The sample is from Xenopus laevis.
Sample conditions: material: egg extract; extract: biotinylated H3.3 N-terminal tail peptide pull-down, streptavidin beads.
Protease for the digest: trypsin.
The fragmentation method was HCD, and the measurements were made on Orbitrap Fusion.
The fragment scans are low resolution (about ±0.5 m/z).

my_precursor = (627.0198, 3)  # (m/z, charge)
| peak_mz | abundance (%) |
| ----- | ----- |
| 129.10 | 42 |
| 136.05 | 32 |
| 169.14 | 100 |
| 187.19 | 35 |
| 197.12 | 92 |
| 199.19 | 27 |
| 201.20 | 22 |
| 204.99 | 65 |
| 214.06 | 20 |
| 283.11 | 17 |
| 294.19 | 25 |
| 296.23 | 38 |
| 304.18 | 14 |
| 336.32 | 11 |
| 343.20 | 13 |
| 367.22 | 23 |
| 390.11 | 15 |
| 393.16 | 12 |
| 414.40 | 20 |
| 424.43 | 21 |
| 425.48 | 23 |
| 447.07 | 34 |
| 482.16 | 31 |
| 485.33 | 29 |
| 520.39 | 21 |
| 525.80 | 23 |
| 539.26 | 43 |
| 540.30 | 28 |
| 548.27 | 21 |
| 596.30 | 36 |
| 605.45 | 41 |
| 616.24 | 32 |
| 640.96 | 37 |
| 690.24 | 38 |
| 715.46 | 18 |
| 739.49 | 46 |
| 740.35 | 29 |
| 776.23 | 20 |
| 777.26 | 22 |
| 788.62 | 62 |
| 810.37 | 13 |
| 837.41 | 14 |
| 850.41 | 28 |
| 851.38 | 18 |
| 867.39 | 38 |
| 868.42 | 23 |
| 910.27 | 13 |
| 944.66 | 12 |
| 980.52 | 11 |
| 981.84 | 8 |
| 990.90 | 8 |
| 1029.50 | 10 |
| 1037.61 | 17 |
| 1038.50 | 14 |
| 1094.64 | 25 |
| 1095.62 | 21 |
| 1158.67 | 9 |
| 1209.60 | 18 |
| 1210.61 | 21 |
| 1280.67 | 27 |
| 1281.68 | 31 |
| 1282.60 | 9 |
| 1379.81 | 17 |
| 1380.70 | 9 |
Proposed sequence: FGVPVVADGGIQTVGHVVK
Est. probability: 99%
Explained intensity: 42%
Bond coverage: 13 of 18
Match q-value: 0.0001
Protein match: Inosine-5'-monophosphate dehydrogenase (impdh1.L, A0A8J1MIL3)
Position in protein: 453-471
Precursor neutral mass: 1878.038 Da
Stretches of unproven order: F1-G2, T13-V14, H16-K19
Annotated peaks: 129.10 -> y(1)-H2O; 201.20 -> b(4)++; 204.99 -> b(2); 304.18 -> b(3); 393.16 -> b(8)++; 482.16 -> y(4); 539.26 -> y(5); 548.27 -> y(11)++; 605.45 -> y(12)++; 640.96 -> y(13)++; 690.24 -> y(14)++; 739.49 -> y(7); 788.62 -> y(16)++; 850.41 -> y(8)-NH3; 851.38 -> y(8)-NH3 isotope; 867.39 -> y(8); 868.42 -> y(8) isotope; 980.52 -> y(9); 1037.61 -> y(10); 1038.50 -> y(10) isotope; 1094.64 -> y(11); 1095.62 -> y(11) isotope; 1209.60 -> y(12); 1280.67 -> y(13)